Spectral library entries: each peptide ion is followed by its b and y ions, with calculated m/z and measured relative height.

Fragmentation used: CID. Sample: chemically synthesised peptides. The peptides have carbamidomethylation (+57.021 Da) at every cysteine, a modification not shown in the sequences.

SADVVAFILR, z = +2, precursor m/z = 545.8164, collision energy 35
(159.076 3) [b2] (175.119 13) [y1] (274.103 31) [b3] (288.203 36) [y2] (373.172 55) [b4] (401.287 28) [y3]
(409.268 2) [y7++] (466.782 8) [y8++] (472.240 65) [b5] (502.300 3) [y9++] (619.393 100) [y5] (690.346 17) [b7]
(718.461 96) [y6] (803.430 22) [b8] (817.529 13) [y7] (916.514 15) [b9] (932.556 22) [y8]

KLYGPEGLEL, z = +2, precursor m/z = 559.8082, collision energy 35
(242.186 11) [b2] (261.145 22) [y2] (373.198 1) [b7++] (374.229 2) [y3] (405.250 41) [b3] (429.740 16) [b8++]
(431.250 9) [y4] (462.271 14) [b4] (494.261 100) [b9++] (657.345 9) [y6] (688.366 18) [b6] (714.367 46) [y7]
(745.388 9) [b7] (858.472 94) [b8] (877.430 23) [y8] (987.515 88) [b9] (990.514 1) [y9]

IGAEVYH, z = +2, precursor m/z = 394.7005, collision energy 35
(156.077 6) [y1] (171.113 29) [b2] (242.150 9) [b3] (309.648 6) [y5++] (319.140 10) [y2] (338.158 3) [y6++]
(371.193 8) [b4] (418.208 18) [y3] (470.261 3) [b5] (547.251 23) [y4] (618.288 69) [y5] (633.324 3) [b6]
(675.310 100) [y6]

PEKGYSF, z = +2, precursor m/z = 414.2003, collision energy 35
(166.086 100) [y1] (206.613 12) [b4++] (227.103 39) [b2] (253.118 68) [y2] (288.145 6) [b5++] (301.153 6) [y5++]
(331.661 32) [b6++] (355.198 28) [b3] (365.674 36) [y6++] (473.203 4) [y4] (575.282 42) [b5] (601.298 89) [y5]
(662.314 99) [b6] (730.341 73) [y6]

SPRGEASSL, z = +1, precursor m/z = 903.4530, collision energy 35
(306.166 10) [y3] (341.193 8) [b3] (398.215 3) [b4] (527.257 34) [b5] (563.267 7) [y6] (598.294 5) [b6]
(685.326 6) [b7] (719.368 100) [y7] (772.358 25) [b8] (816.421 10) [y8]

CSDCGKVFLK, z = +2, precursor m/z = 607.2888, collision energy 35
(248.070 2) [b2] (260.197 3) [y2] (346.229 3) [y6++] (354.626 1) [b6++] (363.097 5) [b3] (407.265 6) [y3]
(426.244 4) [y7++] (483.758 7) [y8++] (506.334 5) [y4] (523.128 1) [b4] (527.273 5) [y9++] (534.236 4) [b9++]
(580.149 100) [b5] (634.429 1) [y5] (691.450 5) [y6] (708.244 3) [b6] (807.312 4) [b7] (851.481 7) [y7]
(954.381 6) [b8] (966.508 5) [y8] (1067.465 11) [b9]

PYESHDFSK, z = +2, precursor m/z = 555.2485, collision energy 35
(234.145 10) [y2] (261.123 40) [b2] (381.213 50) [y3] (390.166 40) [b3] (425.190 20) [y7++] (477.198 20) [b4]
(482.196 20) [b8++] (496.240 40) [y4] (506.722 60) [y8++] (614.257 20) [b5] (633.299 30) [y5] (720.331 40) [y6]
(729.284 50) [b6] (849.374 100) [y7] (876.352 20) [b7] (963.384 30) [b8] (1012.437 20) [y8]

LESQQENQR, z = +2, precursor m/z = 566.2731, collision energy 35
(175.119 3) [y1] (243.134 36) [b2] (303.178 11) [y2] (330.166 4) [b3] (401.694 3) [y6++] (417.220 30) [y3]
(445.210 78) [y7++] (458.225 6) [b4] (509.731 4) [y8++] (546.263 38) [y4] (586.283 11) [b5] (674.322 44) [y5]
(715.326 8) [b6] (802.380 13) [y6] (829.369 5) [b7] (889.412 100) [y7] (957.427 4) [b8] (1018.455 2) [y8]

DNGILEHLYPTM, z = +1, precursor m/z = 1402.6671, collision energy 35
(761.365 8) [y6] (779.368 19) [b7] (890.408 2) [y7] (892.452 52) [b8] (1003.492 2) [y8] (1055.516 100) [b9]
(1152.568 2) [b10] (1173.597 3) [y10] (1253.616 3) [b11] (1287.640 13) [y11]